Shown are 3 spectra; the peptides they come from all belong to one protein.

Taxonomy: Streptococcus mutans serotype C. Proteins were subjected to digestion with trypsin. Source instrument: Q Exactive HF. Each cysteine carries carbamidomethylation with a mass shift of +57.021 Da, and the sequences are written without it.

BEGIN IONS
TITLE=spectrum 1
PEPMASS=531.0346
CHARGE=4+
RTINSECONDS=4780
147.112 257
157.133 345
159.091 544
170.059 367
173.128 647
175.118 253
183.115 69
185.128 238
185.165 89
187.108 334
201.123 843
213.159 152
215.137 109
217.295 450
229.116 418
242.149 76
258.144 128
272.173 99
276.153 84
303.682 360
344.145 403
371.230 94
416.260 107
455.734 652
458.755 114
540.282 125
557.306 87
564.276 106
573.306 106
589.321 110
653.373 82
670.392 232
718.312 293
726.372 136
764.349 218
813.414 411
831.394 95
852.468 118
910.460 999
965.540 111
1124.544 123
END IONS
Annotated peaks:
- y1, 147.112
- y2, 276.153
- y5, 589.321
- y6, 726.372
- y7, 813.414
- y8, 910.460
- y8++, 455.734
- y10, 1124.544
- b4, 557.306
- b5, 670.392
- y2-H2O, 258.144
- b4-NH3, 540.282
- b5-NH3, 653.373
- a2, 272.173
- int(DID), 344.145
- int(LKE), 371.230
- int(PSHEL), 564.276
- W immonium, 159.091
Best candidate: WLKELVDIDVPSHELAEK
Confidence: firm, 99%

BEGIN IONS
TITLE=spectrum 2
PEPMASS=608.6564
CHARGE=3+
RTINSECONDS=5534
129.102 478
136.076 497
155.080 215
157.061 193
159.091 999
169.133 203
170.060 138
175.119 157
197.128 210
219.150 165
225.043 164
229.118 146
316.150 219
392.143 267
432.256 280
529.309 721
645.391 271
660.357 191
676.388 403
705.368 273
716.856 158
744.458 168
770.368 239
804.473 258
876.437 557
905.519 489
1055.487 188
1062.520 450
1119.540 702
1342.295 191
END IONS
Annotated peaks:
- y1, 175.119
- y4, 432.256
- y5, 529.309
- y7, 804.473
- y8, 905.519
- y12++, 705.368
- b3, 316.150
- int(FED), 392.143
Best candidate: SDLVFEDITKFPAVSR
Confidence: firm, 99%

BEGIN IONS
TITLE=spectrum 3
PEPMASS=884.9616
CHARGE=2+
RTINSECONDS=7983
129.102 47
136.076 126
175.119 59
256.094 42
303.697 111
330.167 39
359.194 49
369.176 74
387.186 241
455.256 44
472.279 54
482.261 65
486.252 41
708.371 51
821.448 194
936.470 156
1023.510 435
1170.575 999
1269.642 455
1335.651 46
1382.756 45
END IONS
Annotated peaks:
- y1, 175.119
- y6, 708.371
- y7, 821.448
- y8, 936.470
- y9, 1023.510
- y10, 1170.575
- y11, 1269.642
- b4, 387.186
- b4-H2O, 369.176
- b5-H2O, 482.261
- a4, 359.194
- int(TDL), 330.167
Best candidate: LGTDLVFSDIESVFAR
Confidence: firm, 99%

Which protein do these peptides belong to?
Phenylalanine--tRNA ligase beta subunit (pheT, Q8CWX2).

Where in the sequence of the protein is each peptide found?
WLKELVDIDVPSHELAEK (7-24), LGTDLVFSDIESVFAR (422-437), SDLVFEDITKFPAVSR (700-715).

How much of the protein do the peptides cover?
Coverage = 50/801 residues = 6%.